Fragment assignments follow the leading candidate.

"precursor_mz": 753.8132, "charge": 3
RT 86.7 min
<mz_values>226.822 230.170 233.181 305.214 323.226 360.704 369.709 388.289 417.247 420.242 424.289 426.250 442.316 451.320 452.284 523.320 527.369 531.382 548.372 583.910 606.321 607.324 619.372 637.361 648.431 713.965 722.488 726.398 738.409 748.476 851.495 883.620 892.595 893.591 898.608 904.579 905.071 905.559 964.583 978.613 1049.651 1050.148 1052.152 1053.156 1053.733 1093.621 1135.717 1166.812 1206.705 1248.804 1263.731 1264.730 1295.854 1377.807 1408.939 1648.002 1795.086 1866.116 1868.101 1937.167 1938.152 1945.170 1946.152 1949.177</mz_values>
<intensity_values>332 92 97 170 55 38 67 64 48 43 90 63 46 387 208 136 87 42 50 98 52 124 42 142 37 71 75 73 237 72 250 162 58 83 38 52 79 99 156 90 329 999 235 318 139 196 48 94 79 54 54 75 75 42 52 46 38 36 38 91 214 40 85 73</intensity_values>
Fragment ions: {"451.320": "y1 +K(tmtpro)", "883.620": "y2 +K(tmtpro)", "442.316": "y2²⁺", "1053.733": "y4 +GI", "527.369": "y4²⁺", "1166.812": "y5 +L", "583.910": "y5²⁺", "1295.854": "y6 +E", "648.431": "y6²⁺", "1408.939": "y7 +L", "904.579": "y11²⁺", "452.284": "b1 +(tmtpro)-F", "523.320": "b2 +A", "637.361": "b3 +N", "738.409": "b4 +T", "851.495": "b5 +L", "964.583": "b6 +L", "1093.621": "b7 +E", "1206.705": "b8 +L", "1263.731": "b9 +G", "424.289": "a1", "305.214": "whole tag", "1264.730": "b9 isotope"}
Best candidate: (tmtpro)-FANTLLELGIK(tmtpro)K(tmtpro) [near certain]
PTMs: a TMTpro tag on the N-terminus, a TMTpro tag on K11 and a TMTpro tag on K12; Formula: C87[13C]21H182N18[15N]6O26; Share of listed intensity explained: 39%; Cleavages seen: 11 of 11; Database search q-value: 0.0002

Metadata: The protease used was trypsin. Spectra from Orbitrap Fusion Lumos.